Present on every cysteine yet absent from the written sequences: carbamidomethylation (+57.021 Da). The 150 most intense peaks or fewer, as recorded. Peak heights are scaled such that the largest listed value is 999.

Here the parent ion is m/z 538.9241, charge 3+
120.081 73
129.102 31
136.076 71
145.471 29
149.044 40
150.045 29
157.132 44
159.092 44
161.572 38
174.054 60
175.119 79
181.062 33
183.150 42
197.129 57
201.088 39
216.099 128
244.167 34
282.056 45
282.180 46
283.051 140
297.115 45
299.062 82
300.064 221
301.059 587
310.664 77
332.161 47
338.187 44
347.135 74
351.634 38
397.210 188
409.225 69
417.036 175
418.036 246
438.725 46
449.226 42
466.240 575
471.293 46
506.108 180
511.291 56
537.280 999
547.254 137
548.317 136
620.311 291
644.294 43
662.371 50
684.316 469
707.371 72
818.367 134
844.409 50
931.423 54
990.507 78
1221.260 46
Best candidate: IW(diox)QSAAELM(ox)AGAYR, probable, 90%
PTMs: dioxidation on W2 and oxidation on M9
Formula: C70H107N19O23S
Mass error: -0.2 ppm
Matched intensity: 45%
Taxon: Trichoplusia ni
Order not shown by the fragments: I1-W2, Q3-S4, A5-E7
Peak identities:
- 537.28: y_5+
- 466.24: y_4+
- 684.32: y_6+
- 547.25: b_4+
- 818.37: b_7+
- 216.10: int. QS
- 175.12: y_1+
- 347.14: int. W(diox)Q
- 136.08: imm Y
- 409.23: y_3+
- 332.16: b_2+
- 159.09: imm W
- 338.19: y_2+
- 201.09: int. AE

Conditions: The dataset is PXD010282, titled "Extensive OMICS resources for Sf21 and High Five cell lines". The study covers Spodoptera frugiperda and Trichoplusia ni. Sample conditions: strain: High Five; material: cells; extract: tryptic peptides, high pH reversed-phase prefractionated; method: MaxQuant Andromeda peak list, HCD FTMS. Cleavage enzyme: trypsin. Where isotope peaks gave a fragment's charge, it was converted to its singly charged m/z.